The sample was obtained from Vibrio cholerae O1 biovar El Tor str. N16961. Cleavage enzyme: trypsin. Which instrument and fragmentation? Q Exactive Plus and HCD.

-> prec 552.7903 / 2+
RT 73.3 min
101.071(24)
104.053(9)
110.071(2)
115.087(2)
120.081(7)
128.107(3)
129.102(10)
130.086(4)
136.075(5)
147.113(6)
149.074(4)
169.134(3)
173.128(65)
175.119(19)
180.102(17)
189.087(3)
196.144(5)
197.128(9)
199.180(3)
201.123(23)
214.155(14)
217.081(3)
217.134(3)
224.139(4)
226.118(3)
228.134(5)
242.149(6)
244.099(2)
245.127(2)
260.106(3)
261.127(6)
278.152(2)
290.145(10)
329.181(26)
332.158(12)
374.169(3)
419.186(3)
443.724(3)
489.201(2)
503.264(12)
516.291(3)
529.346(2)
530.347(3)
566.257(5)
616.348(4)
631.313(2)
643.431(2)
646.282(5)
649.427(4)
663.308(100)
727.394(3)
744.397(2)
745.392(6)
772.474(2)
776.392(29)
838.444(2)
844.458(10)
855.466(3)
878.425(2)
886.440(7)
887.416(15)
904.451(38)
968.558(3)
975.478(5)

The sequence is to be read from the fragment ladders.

Neutral mass 1103.566 Da (precursor m/z 552.7903, 2+).

y series | from C-terminus | start H2O + H+ (19.018):
y1 175.119: +156.101 = R
y2 290.145: +115.026 = D
y3 419.186: +129.041 = E
y4 566.257: +147.071 = F
y5 663.308: +97.051 = P
y6 776.392: +113.084 = L/I
y7 904.451: +128.059 = Q
End of the y ladder to MH+: 200.12 = a gap that may be L/I + S, or T + V (this step gives no order)

b ladder (N-terminus first), start = proton (1.007):
b2 201.123: +200.116 = a gap that may be L/I + S, or T + V (this step gives no order)
b3 329.181: +128.058 = Q

Reading, N- to C-terminus: [200.116]QLPFEDR (unresolved stretches are given as masses). Mass does not tell L from I, so L stands for either.

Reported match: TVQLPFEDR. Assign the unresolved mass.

200.116 Da is TV, whose residues add up to 200.116.
Calculated mass 1103.561 Da; observed 1103.566 Da.

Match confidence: secure, 99%
Ions assigned: 101.071: imm Q, 120.081: imm F, 173.128: a2, 175.119: y1, 201.123: b2, 214.155: int QL-CO, 217.134: int PF-CO, 228.134: int VQ, 242.149: int QL, 245.127: int PF, 290.145: y2, 329.181: b3, 332.158: y5 2+, 374.169: int PFE, 419.186: y3, 443.724: y7-H2O 2+, 566.257: y4, 646.282: y5-NH3, 663.308: y5, 776.392: y6, 886.440: y7-H2O, 887.416: y7-NH3, 904.451: y7